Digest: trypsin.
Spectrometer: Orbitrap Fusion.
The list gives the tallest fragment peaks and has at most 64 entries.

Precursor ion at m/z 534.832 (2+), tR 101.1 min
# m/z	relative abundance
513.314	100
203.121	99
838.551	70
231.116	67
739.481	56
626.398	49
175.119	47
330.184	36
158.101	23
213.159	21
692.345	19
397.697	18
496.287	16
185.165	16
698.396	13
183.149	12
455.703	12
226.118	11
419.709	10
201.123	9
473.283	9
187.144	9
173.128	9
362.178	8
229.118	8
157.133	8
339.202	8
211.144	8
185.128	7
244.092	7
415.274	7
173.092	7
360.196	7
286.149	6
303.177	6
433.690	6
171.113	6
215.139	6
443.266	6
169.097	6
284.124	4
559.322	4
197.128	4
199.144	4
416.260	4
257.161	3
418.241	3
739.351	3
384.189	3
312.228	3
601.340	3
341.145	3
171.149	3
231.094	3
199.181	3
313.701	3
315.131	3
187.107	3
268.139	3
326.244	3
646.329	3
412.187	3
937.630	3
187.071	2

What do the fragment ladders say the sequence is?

A neutral mass of 1067.649 Da follows from the precursor at m/z 534.832 with charge 2+.

y series, C-terminal residue first, counted from water plus a proton (19.018):
y1 175.119: +156.101 = R
y2 303.177: +128.058 = Q
y3 416.260: +113.083 = L/I
y4 513.314: +97.054 = P
y5 626.398: +113.084 = L/I
y6 739.481: +113.083 = L/I
y7 838.551: +99.070 = V
Whole peptide (MH+) minus the last y ion: 230.11 = possibly E + T, or M + V

b fragments, read from the N-terminus, starting with one proton (1.007):
b2 231.116: +230.109 = possibly E + T, or M + V
b3 330.184: +99.068 = V
b4 443.266: +113.082 = L/I

From these steps alone: <gap 230.109>VLLPLQR. L is written for L/I.

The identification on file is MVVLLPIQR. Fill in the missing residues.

230.109 Da is MV, whose residues add up to 230.109.
The whole peptide comes to 1067.653 Da, against 1067.649 measured.

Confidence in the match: 0.99
Peak annotations:
513.31 → y4
203.12 → a2
838.55 → y7
231.12 → b2
739.48 → y6
626.40 → y5
175.12 → y1
330.18 → b3
213.16 → internal VL
496.29 → y4-NH3
185.17 → internal VL-CO
183.15 → internal LP-CO
339.20 → internal PIQ
211.14 → internal LP
415.27 → a4
286.15 → y2-NH3
303.18 → y2
443.27 → b4
199.14 → internal VV
416.26 → y3
257.16 → y4²⁺
312.23 → internal VVL
171.15 → internal VV-CO
313.70 → y5²⁺
326.24 → internal VLL